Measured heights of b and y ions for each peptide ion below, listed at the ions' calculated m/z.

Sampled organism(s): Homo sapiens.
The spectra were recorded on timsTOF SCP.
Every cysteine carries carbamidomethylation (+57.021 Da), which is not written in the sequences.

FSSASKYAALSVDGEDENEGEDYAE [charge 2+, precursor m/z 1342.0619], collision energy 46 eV
497.188 / 52 y4, 608.304 / 100 b6, 626.230 / 40 y5, 771.367 / 69 b7, 842.404 / 26 b8, 913.441 / 60 b9, 1026.526 / 77 b10

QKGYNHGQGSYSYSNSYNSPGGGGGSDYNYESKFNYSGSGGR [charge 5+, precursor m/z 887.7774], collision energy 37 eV
289.162 / 69 y3, 376.194 / 19 y4, 457.217 / 60 b8^2, 477.246 / 68 b4, 520.247 / 27 y6, 529.244 / 56 b10^2, 536.762 / 93 y10^2, 580.278 / 81 y11^2, 610.776 / 64 b11^2, 644.799 / 20 y12^2
654.292 / 42 b12^2, 683.311 / 17 y7, 726.331 / 37 y13^2, 728.347 / 72 b6, 735.823 / 50 b13^2, 779.339 / 68 b14^2, 783.353 / 64 y14^2, 785.369 / 86 b7, 797.354 / 100 y8, 836.361 / 41 b15^2
864.884 / 32 y15^2, 879.877 / 52 b16^2, 913.427 / 30 b8, 922.398 / 45 y16^2, 944.422 / 23 y9, 961.409 / 68 b17^2, 970.449 / 40 b9, 994.424 / 28 y18^2, 1018.430 / 61 b18^2, 1022.935 / 8 y19^2
1051.446 / 21 y20^2, 1061.946 / 68 b19^2, 1072.517 / 67 y10, 1079.957 / 75 y21^2, 1108.467 / 39 y22^2, 1110.473 / 22 b20^2, 1156.994 / 61 y23^2, 1159.549 / 60 y11, 1257.531 / 38 y25^2

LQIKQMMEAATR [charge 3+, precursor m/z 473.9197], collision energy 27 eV
242.150 / 40 b2, 276.167 / 29 y2, 347.204 / 40 y3, 355.234 / 27 b3, 371.718 / 44 b6^2, 418.241 / 100 y4, 483.329 / 33 b4, 533.263 / 32 y9^2, 547.283 / 88 y5, 589.805 / 95 y10^2
611.388 / 31 b5, 653.834 / 24 y11^2, 678.324 / 73 y6, 742.428 / 26 b6, 809.364 / 34 y7, 937.423 / 42 y8, 1065.518 / 23 y9